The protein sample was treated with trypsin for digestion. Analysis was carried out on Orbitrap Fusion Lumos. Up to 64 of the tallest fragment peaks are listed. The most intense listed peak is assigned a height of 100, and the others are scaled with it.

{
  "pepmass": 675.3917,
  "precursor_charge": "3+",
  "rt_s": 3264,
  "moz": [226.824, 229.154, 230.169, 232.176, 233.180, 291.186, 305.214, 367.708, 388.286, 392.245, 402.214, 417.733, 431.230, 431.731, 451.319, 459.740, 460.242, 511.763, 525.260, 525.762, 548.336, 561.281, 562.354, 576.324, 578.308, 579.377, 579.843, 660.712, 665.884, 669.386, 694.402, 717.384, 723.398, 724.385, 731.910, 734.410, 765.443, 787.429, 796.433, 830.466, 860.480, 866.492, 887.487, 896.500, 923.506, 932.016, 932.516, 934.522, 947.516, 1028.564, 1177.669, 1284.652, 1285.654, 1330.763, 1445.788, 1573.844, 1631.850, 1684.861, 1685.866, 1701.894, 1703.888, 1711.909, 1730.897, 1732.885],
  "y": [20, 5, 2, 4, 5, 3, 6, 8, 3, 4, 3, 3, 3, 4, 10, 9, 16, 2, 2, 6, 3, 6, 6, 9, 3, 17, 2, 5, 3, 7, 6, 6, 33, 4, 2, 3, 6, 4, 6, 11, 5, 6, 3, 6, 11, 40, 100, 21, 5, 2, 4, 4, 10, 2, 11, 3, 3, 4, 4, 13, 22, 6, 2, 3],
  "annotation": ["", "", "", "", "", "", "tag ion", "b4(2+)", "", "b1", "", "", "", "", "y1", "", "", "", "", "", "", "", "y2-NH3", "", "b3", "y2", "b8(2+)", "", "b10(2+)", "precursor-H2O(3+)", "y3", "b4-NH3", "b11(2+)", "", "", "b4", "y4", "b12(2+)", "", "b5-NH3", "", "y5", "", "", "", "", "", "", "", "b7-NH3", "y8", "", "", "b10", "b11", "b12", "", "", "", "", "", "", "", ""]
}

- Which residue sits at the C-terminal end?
  K (lysine).

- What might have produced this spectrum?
  (+304.21)-SGERLPTLTADQK(+304.21) - confident